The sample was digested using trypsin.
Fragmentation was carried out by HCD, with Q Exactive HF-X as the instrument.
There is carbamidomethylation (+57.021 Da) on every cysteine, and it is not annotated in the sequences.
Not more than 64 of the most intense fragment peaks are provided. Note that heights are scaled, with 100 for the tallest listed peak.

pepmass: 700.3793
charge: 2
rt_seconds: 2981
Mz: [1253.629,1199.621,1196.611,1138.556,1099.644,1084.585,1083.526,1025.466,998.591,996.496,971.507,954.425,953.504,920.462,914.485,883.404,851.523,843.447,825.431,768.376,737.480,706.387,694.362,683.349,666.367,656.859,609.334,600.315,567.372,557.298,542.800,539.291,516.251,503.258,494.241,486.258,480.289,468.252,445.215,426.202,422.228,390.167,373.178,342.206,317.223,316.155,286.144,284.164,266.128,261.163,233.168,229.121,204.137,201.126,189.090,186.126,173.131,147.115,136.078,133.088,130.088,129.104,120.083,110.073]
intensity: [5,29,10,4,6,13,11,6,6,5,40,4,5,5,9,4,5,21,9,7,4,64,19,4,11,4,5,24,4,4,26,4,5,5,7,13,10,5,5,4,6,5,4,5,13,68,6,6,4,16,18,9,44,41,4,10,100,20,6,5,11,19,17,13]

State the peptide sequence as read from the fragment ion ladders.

The neutral mass is 1398.744 Da for the 2+ precursor at m/z 700.3793.

y ions read from the C-terminal end; the starting point is water plus a proton (19.018):
y1 147.115: +128.097 = K
y2 204.137: +57.022 = G
y3 317.223: +113.086 = L/I
y4 480.289: +163.066 = Y
y5 609.334: +129.045 = E
y6 706.387: +97.053 = P
y7 843.447: +137.060 = H
y8 914.485: +71.038 = A
y9 971.507: +57.022 = G
y10 1084.585: +113.078 = L/I
y11 1199.621: +115.036 = D
Last y -> MH+ (whole peptide): 200.13 = perhaps L/I + S, or T + V (order unknown)

Reading the b ions from the N-terminus, with a proton (1.007) as the start:
b2 201.126: +200.119 = perhaps L/I + S, or T + V (order unknown)
b3 316.155: +115.029 = D
b5 486.258: +170.103 = perhaps A + V, or G + L/I (order unknown)
b6 557.298: +71.040 = A
b7 694.362: +137.064 = H
b9 920.462: +226.100 = perhaps E + P (order unknown)
b10 1083.526: +163.064 = Y
b11 1196.611: +113.085 = L/I
b12 1253.629: +57.018 = G
Last b ion to whole peptide (MH+, less water): 128.11 = K

Partial sequence: [gap 200.119]DLGAHPEYLGK. Mass does not tell L from I, so L stands for either.

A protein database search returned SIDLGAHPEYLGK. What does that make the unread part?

200.119 Da is SI, whose residues add up to 200.116.
Total: 1398.714 Da calculated, 1398.744 Da from the precursor.

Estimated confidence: very likely, 90%
Ion assignments: 173.131 (a2), 316.155 (b3), 706.387 (y6), 204.137 (y2), 201.126 (b2), 971.507 (y9), 1199.621 (y11), 542.800 (y10++), 600.315 (y11++), 843.447 (y7), 147.115 (y1), 129.104 (y1-H2O), 694.362 (b7), 1084.585 (y10), 486.258 (b5), 110.073 (H immonium), 317.223 (y3), 1083.526 (b10), 130.088 (y1-NH3), 666.367 (a7), 480.289 (y4), 186.126 (y2-H2O), 1196.611 (b11), 229.121 (int(ID)), 914.485 (y8), 825.431 (y7-H2O), 136.078 (Y immonium), 422.228 (y7++), 286.144 (int(DLG)), 468.252 (b5-H2O), 920.462 (b9), 1253.629 (b12), 953.504 (y9-H2O), 503.258 (int(PEYL)), 342.206 (int(IDL)), 609.334 (y5), 557.298 (b6), 539.291 (b6-H2O), 266.128 (int(GAH)), 656.859 (y12++)